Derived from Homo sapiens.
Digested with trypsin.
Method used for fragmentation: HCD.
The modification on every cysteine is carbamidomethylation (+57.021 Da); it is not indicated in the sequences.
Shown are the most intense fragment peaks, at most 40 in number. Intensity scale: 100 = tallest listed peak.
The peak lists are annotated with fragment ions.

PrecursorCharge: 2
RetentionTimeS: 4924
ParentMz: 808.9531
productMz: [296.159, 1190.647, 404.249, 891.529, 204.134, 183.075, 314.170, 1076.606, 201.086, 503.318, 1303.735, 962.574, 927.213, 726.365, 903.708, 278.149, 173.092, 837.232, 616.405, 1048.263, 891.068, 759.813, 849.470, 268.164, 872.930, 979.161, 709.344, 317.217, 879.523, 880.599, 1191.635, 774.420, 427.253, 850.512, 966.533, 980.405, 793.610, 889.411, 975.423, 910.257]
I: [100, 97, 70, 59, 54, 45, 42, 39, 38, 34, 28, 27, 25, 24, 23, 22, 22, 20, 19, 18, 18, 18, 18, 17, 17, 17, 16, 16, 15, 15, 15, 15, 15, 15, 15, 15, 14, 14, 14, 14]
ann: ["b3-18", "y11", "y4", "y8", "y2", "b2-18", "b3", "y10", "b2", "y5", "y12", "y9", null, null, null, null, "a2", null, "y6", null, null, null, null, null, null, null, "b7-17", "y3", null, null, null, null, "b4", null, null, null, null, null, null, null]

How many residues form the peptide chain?
15 residues long.

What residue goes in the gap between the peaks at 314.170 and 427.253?
The separation is 113.083, consistent with leucine or isoleucine (L/I) at residue mass 113.084.

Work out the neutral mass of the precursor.
1615.892 Da, i.e. (m/z − 1.00728) × 2.

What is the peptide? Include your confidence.
1. [Acetyl]-ASLINNAFQLVSIGK (confidence 99%)

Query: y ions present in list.
y2, y3, y4, y5, y6, y8, y9, y10, y11 and y12.

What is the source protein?
Endoplasmic reticulum aminopeptidase 1 (ERAP1, Q9NZ08), residues 637 to 651.